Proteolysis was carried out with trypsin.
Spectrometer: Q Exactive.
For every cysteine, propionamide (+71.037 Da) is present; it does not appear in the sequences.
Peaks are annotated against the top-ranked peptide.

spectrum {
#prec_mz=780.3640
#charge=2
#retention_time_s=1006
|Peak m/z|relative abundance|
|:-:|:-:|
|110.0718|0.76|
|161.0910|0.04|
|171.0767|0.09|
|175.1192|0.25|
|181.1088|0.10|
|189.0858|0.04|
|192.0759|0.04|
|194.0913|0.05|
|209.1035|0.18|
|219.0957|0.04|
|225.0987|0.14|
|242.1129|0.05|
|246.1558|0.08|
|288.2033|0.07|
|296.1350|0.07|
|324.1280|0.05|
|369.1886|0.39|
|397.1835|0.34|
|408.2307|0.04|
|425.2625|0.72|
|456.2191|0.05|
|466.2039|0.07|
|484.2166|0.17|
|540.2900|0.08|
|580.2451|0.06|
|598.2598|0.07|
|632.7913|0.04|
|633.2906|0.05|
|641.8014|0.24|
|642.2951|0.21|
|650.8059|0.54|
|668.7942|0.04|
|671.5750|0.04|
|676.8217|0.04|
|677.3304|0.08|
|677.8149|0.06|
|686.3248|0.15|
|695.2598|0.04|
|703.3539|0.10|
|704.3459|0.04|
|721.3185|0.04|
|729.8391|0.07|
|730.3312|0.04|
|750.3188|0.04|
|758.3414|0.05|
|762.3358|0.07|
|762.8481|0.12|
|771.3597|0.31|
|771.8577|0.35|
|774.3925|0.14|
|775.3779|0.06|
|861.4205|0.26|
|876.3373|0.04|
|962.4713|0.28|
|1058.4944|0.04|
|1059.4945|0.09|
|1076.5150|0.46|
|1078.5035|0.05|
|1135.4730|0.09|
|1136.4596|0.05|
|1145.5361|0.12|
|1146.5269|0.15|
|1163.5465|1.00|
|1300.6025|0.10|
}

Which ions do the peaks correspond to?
{"Imm-H": 110.0718, "a2": 161.0910, "b2-H2O": 171.0767, "y1": 175.1192, "internal-AH-CO": 181.1088, "b2": 189.0858, "internal-AH": 209.1035, "internal-HS": 225.0987, "b3-H2O": 242.1129, "y2": 288.2033, "internal-SAH": 296.1350, "a4": 369.1886, "b4": 397.1835, "y3": 425.2625, "a5": 456.2191, "b5-H2O": 466.2039, "b5": 484.2166, "y4": 540.2900, "b6-H2O": 580.2451, "b6": 598.2598, "y11-H2O 2+": 641.8014, "y11-NH3 2+": 642.2951, "y11 2+": 650.8059, "y12-NH3 2+": 677.8149, "y12 2+": 686.3248, "y5": 703.3539, "y13 2+": 729.8391, "prec-H2O 2+": 771.3597, "prec-NH3 2+": 771.8577, "y6": 774.3925, "y7": 861.4205, "y8": 962.4713, "y9-H2O": 1058.4944, "y9-NH3": 1059.4945, "y9": 1076.5150, "b11": 1135.4730, "y10-H2O": 1145.5361, "y10-NH3": 1146.5269, "y10": 1163.5465, "y11": 1300.6025}

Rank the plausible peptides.
TSAHSNTSAYDHLR, probability 99%

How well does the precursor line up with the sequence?
The m/z calculates to 780.3635, so the error is +0.7 ppm.